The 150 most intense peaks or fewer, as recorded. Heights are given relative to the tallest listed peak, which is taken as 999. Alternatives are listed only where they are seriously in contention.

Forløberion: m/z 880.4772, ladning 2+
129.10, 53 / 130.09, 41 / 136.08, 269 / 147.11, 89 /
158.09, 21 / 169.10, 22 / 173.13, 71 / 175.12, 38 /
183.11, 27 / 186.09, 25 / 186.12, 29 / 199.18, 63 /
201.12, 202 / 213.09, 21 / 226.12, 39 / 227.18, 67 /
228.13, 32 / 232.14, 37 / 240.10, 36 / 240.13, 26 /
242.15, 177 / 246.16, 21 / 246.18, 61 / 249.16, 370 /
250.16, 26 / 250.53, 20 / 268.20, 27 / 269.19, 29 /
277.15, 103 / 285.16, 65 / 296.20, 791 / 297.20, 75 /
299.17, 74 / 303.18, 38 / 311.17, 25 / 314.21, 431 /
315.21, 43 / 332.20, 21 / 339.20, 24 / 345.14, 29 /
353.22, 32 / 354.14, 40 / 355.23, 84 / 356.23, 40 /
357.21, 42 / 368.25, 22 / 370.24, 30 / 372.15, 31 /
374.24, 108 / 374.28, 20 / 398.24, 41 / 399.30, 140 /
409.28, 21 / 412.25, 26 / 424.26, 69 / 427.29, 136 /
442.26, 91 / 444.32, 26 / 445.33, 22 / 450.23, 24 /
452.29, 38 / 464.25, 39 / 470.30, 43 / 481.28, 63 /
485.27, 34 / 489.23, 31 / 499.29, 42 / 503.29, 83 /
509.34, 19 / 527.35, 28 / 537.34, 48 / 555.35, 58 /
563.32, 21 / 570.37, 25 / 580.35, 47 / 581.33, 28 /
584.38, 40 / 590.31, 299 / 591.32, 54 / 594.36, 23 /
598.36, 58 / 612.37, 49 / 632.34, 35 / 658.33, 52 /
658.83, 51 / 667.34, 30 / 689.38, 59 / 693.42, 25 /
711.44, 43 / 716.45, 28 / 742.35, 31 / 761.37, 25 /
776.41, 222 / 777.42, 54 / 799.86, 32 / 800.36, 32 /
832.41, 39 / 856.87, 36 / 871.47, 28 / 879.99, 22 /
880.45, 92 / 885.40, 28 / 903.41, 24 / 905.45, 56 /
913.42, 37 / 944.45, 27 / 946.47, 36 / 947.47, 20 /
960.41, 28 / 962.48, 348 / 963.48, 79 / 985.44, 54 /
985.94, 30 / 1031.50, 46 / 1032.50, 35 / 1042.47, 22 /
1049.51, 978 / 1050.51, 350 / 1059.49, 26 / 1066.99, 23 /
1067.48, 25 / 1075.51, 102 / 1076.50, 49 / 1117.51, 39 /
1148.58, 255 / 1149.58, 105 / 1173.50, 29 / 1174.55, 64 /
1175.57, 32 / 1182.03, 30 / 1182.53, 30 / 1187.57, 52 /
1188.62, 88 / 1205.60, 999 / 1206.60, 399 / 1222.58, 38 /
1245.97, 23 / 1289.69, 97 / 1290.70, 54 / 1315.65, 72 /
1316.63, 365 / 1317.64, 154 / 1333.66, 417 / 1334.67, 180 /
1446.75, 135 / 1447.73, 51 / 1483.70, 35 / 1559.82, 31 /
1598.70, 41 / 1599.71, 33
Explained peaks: 1205.60 is y12; 1049.51 is y10; 296.20 is b3-H2O; 314.21 is b3; 1333.66 is y13; 1206.60 is y12 13C; 1316.63 is y13-NH3; 1050.51 is y10 13C; 962.48 is y9; 590.31 is y5; 1148.58 is y11; 776.41 is y7; 201.12 is b2; 1334.67 is y13 13C; 242.15 is int(LQ); 1317.64 is y13-NH3 13C; 399.30 is a4; 427.29 is b4; 1446.75 is y14; 374.24 is y3; 1149.58 is y11 13C; 442.26 is int(SLLQ); 147.11 is y1; 355.23 is int(LLQ); 963.48 is y9 13C; 297.20 is b3-H2O 13C; 299.17 is int(LQG); 1315.65 is y13-H2O; 173.13 is a2; 227.18 is int(LL); 285.16 is int(QGV); 199.18 is int(LL-CO); 246.18 is y2; 689.38 is y6; 555.35 is b5; 905.45 is y8; 777.42 is y7 13C; 591.32 is y5 13C; 129.10 is y1-H2O; 658.33 is y13-H2O^2; 658.83 is y13-H2O^2 13C; 612.37 is b6; 537.34 is b5-H2O; 1031.50 is y10-H2O; 315.21 is b3 13C; 711.44 is b7; 357.21 is y3-NH3; 130.09 is y1-NH3; 398.24 is int(LQGV); 356.23 is y3-H2O; 1032.50 is y10-H2O 13C; 485.27 is y4-H2O; 228.13 is int(QV); 1559.82 is y15; 667.34 is y13^2; 345.14 is int(SEQ); 871.47 is parent-H2O^2; 527.35 is a5; 183.11 is b2-H2O; 412.25 is int(LLQG); 693.42 is b7-H2O; 186.09 is int(QG); 594.36 is b6-H2O; 409.28 is b4-H2O; 158.09 is int(QG-CO)
Leading candidate: LSLLQGVSGESVSEQVK
Certainty: secure
Modified residues: none
Calculated mass: 1758.9363 Da
Bond coverage: 14 of 16

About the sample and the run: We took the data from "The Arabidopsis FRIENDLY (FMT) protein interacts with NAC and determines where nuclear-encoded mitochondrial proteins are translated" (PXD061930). The material is from Arabidopsis thaliana. Proteolysis: trypsin. The mass spectrometer used for acquisition was Q Exactive Plus.